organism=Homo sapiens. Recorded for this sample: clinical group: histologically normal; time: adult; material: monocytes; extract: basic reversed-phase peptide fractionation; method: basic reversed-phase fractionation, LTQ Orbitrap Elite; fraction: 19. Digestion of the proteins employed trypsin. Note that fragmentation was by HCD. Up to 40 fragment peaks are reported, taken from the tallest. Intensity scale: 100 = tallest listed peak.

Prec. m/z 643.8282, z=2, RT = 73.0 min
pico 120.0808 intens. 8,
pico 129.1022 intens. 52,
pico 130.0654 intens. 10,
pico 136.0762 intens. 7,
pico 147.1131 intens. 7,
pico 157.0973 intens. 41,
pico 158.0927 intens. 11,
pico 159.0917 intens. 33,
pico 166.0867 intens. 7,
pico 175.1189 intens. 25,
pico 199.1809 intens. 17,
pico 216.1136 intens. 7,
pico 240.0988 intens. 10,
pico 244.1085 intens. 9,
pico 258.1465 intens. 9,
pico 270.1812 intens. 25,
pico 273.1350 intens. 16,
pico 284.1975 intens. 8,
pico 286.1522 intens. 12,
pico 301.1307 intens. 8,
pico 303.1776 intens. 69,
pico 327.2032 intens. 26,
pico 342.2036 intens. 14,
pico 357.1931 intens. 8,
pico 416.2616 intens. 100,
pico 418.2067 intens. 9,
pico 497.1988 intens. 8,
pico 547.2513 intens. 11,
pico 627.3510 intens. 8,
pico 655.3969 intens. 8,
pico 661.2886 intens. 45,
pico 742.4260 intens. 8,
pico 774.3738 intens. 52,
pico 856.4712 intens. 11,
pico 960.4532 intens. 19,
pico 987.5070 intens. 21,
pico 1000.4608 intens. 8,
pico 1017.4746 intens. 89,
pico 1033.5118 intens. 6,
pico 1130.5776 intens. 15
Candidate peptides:
  [Carbamyl]-LIGWLNEDQR (prob. 0.99)
PTMs: carbamylation on the N-terminus
Calculated monoisotopic mass: 1285.6415 Da
Backbone bonds with an ion: 9 of 9
From protein: E3 ubiquitin-protein ligase listerin (LTN1, O94822)
Residues: 666-675
Protein's organism: Homo sapiens
Identified fragments: 129.1022 = a1, 157.0973 = b1, 158.0927 = y1-17, 159.0917 = immonium W, 175.1189 = y1, 216.1136 = GW-28 internal, 244.1085 = GW internal, 270.1812 = b2, 286.1522 = y2-17, 303.1776 = y2, 327.2032 = b3, 357.1931 = IGW internal, 418.2067 = y3, 547.2513 = y4, 661.2886 = y5, 774.3738 = y6, 960.4532 = y7, 1017.4746 = y8